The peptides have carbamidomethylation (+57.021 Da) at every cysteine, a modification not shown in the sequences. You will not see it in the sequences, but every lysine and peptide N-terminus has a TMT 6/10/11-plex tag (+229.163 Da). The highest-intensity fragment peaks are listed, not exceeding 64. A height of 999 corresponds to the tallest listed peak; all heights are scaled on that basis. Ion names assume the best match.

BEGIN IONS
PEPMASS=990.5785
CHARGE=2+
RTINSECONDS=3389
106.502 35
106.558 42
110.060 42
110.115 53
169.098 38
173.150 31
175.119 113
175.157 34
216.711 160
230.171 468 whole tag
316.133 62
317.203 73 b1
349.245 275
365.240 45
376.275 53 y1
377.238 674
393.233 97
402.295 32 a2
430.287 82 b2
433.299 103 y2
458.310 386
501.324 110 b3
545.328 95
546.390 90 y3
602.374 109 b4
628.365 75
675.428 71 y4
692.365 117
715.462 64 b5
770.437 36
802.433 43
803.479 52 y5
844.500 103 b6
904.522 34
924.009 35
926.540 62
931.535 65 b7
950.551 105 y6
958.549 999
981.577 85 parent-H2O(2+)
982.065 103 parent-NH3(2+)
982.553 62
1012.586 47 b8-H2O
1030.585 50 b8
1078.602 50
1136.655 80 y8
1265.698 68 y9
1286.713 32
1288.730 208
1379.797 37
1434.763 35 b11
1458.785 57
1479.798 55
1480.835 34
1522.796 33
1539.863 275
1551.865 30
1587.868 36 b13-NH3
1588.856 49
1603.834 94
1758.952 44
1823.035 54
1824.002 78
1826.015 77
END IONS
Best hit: SLATLESVFQELGK 99%
Elemental formula: C84[13C]8H152N18[15N]2O27
Error: +4.0 ppm
Cleavages seen: 13 of 13
Measured neutral mass: 1979.142 Da
Peptide ends: one end was not made by the enzyme

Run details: Species sampled: Rattus norvegicus. Digested with trypsin. The measurements used Q Exactive HF as the mass spectrometer and HCD for fragmentation.